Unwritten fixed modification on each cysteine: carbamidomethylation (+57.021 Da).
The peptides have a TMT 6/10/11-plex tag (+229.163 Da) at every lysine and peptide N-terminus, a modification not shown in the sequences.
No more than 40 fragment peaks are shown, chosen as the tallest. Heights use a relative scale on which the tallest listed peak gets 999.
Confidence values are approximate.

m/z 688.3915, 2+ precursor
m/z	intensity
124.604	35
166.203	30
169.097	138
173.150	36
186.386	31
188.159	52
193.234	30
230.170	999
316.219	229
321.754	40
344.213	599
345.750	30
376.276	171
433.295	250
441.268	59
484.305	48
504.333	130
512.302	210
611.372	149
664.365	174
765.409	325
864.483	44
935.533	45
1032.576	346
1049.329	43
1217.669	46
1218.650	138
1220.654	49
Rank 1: NPAVTCAGK
Assignment confidence: very high, 99%
PTMs: only the fixed ones | Calculated monoisotopic mass: 1374.7695 Da | Precursor mass error: -0.8 ppm | Intensity explained: 87% | Backbone bonds with an ion: 8 of 8 | Protein: Serine/threonine-protein kinase Nek9 (NEK9, Q8TD19) | Taxon: Homo sapiens | Cleavage: one end was not made by the enzyme
Assigned peaks: int. PA at 169.097; whole tag at 230.170; a1 at 316.219; b1 at 344.213; y1 at 376.276; y2 at 433.295; b2 at 441.268; a3 at 484.305; y3 at 504.333; b3 at 512.302; b4 at 611.372; y4 at 664.365; y5 at 765.409; y6 at 864.483; y7 at 935.533; y8 at 1032.576

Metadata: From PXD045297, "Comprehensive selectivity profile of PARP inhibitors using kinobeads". This one is from Homo sapiens. Recorded for this sample: material: lysate mix of HEK293, K-562, HepG2 cells and placenta; method: kinobeads pull-down, TMT labelled. The protease used was trypsin.